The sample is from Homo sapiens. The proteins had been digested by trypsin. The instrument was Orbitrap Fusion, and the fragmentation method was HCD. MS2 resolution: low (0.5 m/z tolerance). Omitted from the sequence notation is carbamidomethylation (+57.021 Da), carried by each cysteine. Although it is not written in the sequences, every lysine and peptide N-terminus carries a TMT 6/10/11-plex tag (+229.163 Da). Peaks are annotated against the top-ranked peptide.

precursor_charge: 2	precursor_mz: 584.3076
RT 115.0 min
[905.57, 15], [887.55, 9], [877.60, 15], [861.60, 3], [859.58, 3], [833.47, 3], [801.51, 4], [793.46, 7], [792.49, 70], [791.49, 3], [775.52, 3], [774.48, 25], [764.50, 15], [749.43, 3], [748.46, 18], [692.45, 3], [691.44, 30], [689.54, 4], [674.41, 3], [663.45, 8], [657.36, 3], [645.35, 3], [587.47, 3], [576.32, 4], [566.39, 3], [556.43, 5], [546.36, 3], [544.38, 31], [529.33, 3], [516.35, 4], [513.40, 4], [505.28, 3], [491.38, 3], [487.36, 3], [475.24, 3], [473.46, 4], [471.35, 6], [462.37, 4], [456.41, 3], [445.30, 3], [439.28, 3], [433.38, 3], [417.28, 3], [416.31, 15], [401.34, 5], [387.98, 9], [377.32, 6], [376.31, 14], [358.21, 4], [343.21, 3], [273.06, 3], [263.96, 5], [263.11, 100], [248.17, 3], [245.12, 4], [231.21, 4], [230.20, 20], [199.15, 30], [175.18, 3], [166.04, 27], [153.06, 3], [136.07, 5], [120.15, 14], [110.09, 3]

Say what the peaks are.
ion	m/z
immonium F	120.15
y1	166.04
y2-H2O	245.12
y2	263.11
y3-H2O	358.21
y3	376.31
b1	416.31
b1 isotope	417.28
a2	516.35
b2	544.38
a3	663.45
b3-NH3	674.41
b3	691.44
b3 isotope	692.45
a4	764.50
b4-H2O	774.48
b4	792.49
b4 isotope	793.46
a5	877.60
b5-H2O	887.55
b5	905.57

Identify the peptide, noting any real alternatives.
WQFTLPM[Oxidation]
Posterior probability: 99%

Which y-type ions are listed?
y1, y2 and y3.

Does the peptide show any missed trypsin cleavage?
None present.